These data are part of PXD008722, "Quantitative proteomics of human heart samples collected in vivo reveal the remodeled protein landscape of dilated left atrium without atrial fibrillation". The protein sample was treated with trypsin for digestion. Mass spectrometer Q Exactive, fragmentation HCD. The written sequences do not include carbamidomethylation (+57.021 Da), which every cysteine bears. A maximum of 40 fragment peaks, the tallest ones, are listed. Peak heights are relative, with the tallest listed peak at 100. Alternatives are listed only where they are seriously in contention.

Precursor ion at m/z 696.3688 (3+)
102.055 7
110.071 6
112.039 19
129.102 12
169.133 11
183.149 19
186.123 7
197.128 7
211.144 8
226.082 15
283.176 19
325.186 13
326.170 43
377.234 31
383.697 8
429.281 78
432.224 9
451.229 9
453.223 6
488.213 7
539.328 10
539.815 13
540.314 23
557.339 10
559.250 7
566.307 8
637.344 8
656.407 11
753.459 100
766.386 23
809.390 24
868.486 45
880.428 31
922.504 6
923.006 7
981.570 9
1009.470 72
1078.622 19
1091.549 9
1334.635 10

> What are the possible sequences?
[Acetyl]-SNPFAHLAEPLDPVQPGKK (prob. 99%)

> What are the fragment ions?
y4 (429.281), y5 (557.339), y6 (656.407), y7 (753.459), y7^2+ (377.234), y8 (868.486), y9 (981.570), y10 (1078.622), y10^2+ (539.815), y17^2+ (922.504), b4 (488.213), b5 (559.250), b7 (809.390), b8 (880.428), b9 (1009.470), b12 (1334.635), y1-H2O (129.102), y5-NH3 (540.314), b2-H2O (226.082), a1 (102.055), int PV-CO (169.133), int PL-CO (183.149), int GK (186.123), int PV (197.128), int PL (211.144), int PGK (283.176), int PVQ (325.186), int PLD (326.170), int HLAE (451.229), int PFAH (453.223), int PFAHL (566.307), int PFAHLA (637.344), Imm-H (110.071), y17^2+ 13C (923.006)

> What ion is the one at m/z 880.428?
m/z 880.428 represents b8, namely the first 8 residues (SNPFAHLA), charge 1+.

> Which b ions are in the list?
b4, b5, b7, b8, b9 and b12.

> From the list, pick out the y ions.
y4, y5, y6, y7, y8, y9, y10 and y17.